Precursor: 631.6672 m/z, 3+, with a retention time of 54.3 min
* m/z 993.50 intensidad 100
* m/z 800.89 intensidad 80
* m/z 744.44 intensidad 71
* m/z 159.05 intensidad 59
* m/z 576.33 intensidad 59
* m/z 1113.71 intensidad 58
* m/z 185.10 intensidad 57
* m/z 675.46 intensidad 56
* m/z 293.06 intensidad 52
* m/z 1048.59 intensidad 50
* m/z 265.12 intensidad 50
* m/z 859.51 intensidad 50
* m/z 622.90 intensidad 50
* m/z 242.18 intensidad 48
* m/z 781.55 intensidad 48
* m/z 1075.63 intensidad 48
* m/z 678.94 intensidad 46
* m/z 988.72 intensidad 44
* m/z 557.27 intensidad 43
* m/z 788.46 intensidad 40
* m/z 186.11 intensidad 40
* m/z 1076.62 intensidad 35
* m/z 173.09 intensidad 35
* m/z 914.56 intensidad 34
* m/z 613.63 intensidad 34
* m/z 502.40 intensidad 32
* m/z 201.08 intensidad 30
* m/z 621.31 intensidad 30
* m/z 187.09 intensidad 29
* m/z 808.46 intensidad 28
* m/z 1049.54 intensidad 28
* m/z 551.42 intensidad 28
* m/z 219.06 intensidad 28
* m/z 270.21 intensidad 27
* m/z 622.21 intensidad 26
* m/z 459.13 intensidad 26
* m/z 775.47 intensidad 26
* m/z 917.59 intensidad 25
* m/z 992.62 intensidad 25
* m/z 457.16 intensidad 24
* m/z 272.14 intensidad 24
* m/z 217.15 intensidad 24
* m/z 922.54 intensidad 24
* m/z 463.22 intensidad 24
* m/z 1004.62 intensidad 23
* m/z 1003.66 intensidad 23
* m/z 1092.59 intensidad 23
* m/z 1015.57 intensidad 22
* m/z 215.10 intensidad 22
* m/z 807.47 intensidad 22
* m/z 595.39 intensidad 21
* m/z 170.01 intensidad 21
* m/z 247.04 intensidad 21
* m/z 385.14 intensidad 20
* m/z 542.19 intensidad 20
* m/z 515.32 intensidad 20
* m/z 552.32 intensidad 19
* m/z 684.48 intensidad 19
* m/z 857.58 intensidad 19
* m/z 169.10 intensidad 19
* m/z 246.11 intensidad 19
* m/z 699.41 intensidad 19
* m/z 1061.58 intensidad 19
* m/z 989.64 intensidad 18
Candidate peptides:
#1 YEIMDGAPVK(+8)GESIPIR(+10) (99%)
Mods: a heavy SILAC label on K10 and a heavy SILAC label on R17 | Calculated mass: 1891.9833 Da | Mass error: -1.8 ppm | Bonds covered: 9 of 16 | Protein: Vacuolar protein sorting-associated protein 26A (VPS26A, O75436) | Observed mass: 1891.980 Da
Explained peaks: y15 2+ (800.89), y14 2+ (744.44), y10 (1113.71), y1 (185.10), b2 (293.06), a2 (265.12), y7 (781.55), y13 2+ (678.94), y10 2+ or b10 2+ (557.27), y12 2+ (621.31), y8 2+ (459.13), y8 (917.59), y5 (595.39), b13-H2O 2+ (684.48)

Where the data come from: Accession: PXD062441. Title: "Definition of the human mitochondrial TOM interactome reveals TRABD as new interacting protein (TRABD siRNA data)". The biological source of the sample is Homo sapiens. Conditions of this sample: strain: HEK293 Flp-In T-REx; material: whole cell lysate; medium: SILAC DMEM high glucose with 10% dialyzed FBS; time: 72 h after siRNA transfection; silac mix: TRABD siRNA versus non-targeting siRNA. The proteins underwent trypsin digestion. The spectra come from Orbitrap Ascend, and fragmentation was by HCD. Fragment tolerance: 0.5 m/z.